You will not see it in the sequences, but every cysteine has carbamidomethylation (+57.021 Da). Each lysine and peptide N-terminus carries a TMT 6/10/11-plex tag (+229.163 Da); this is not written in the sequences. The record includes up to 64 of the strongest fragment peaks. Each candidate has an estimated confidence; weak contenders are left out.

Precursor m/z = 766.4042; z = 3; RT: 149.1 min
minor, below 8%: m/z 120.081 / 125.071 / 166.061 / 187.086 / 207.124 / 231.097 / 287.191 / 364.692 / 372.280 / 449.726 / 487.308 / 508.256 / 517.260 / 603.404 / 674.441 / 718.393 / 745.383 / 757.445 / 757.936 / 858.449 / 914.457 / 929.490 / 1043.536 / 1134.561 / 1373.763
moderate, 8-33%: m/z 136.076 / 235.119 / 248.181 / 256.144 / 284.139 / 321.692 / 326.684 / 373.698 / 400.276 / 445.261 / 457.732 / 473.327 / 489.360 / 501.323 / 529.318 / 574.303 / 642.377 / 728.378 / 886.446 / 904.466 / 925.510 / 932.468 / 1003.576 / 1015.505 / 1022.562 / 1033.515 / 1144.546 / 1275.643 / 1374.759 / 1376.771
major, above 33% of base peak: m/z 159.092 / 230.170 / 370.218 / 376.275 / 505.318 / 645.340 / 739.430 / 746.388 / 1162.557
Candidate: SGAQ[+0.9840]ATWTELPWPHEK - 0.99
Modifications: deamidation on Q4
Molecular formula: C100[13C]8H159N23[15N]2O30
Monoisotopic mass: 2296.1894 Da
Protein: Hemopexin (HPX, P02790)
Species: Homo sapiens
Neutral mass: 2296.191 Da
What each peak is: W immonium at 159.092 | internal-PH-CO at 207.124 | tag ion at 230.170 | internal-TE at 231.097 | internal-PH at 235.119 | internal-PW-CO at 256.144 | internal-PW at 284.139 | y3²⁺ at 321.692 | y4²⁺ at 370.218 | y1 at 376.275 | b3 at 445.261 | y2-H2O at 487.308 | y2 at 505.318 | b4 at 574.303 | y3 at 642.377 | b5 at 645.340 | a6 at 718.393 | b6-H2O at 728.378 | y4 at 739.430 | b6 at 746.388 | a7 at 904.466 | b7-H2O at 914.457 | y5 at 925.510 | b7 at 932.468 | b8-H2O at 1015.505 | y6 at 1022.562 | b8 at 1033.515 | a9 at 1134.561 | b9-H2O at 1144.546 | b9 at 1162.557 | b10 at 1275.643

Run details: The sample was taken from Homo sapiens. Sample details: material: lung tissue; clinical group: never-smoker lung adenocarcinoma without EGFR or ALK alteration; extract: tryptic peptides, high-pH reversed-phase fraction, global proteome; fraction: 10. Enzyme used for proteolysis: trypsin. Acquired on Q Exactive with HCD.